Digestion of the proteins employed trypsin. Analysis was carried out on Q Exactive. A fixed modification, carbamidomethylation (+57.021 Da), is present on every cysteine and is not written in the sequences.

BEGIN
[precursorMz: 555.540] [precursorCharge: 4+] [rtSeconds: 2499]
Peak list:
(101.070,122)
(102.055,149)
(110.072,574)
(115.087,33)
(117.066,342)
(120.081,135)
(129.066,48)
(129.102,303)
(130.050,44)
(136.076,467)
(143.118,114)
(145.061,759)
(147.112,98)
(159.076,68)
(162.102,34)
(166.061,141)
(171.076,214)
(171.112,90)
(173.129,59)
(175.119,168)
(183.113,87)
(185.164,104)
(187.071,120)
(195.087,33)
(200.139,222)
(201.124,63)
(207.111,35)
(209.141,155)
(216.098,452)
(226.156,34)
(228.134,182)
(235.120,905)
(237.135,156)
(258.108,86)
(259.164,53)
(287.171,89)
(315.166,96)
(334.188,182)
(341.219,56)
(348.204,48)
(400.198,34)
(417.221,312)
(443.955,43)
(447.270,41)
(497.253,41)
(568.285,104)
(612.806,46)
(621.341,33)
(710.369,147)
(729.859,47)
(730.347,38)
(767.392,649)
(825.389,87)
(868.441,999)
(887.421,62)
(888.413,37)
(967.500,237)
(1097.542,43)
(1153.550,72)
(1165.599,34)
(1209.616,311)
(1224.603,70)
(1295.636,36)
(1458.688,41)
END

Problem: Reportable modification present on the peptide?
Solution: No, there is none to report.

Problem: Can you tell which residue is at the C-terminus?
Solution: R = arginine.

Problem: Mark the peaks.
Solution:
m/z 868.441: y9+
m/z 235.120: internal PH
m/z 145.061: b2+
m/z 767.392: y8+
m/z 110.072: imm(H)
m/z 136.076: imm(Y)
m/z 216.098: b3+
m/z 117.066: a2+
m/z 417.221: y4+
m/z 967.500: y10+
m/z 228.134: internal GAV
m/z 334.188: internal PHV
m/z 175.119: y1+
m/z 237.135: internal HV
m/z 209.141: internal HV-CO
m/z 102.055: imm(E)
m/z 710.369: y7+
m/z 101.070: internal GA-CO
m/z 187.071: internal GE
m/z 143.118: internal AV-CO
m/z 568.285: y12-H2O++
m/z 315.166: b4+
m/z 171.112: internal AV
m/z 287.171: a4+
m/z 183.113: internal VT-H2O
m/z 258.108: internal AGE
m/z 1224.603: y13+
m/z 159.076: internal TG
m/z 201.124: internal VT
m/z 173.129: internal VT-CO
m/z 341.219: internal GAVI
m/z 348.204: internal IPH
m/z 129.066: internal GA
m/z 729.859: y15++
m/z 612.806: y13++
m/z 447.270: internal VIPH
m/z 497.253: internal PHVY
m/z 1295.636: y14+
m/z 400.198: y4-NH3+
m/z 195.087: internal HG

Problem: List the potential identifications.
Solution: SGAVIPHVYAAGEVTGGVHGANR
Confidence: very high

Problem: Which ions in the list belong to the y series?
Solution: y1, y4, y7, y8, y9, y10, y13, y14 and y15.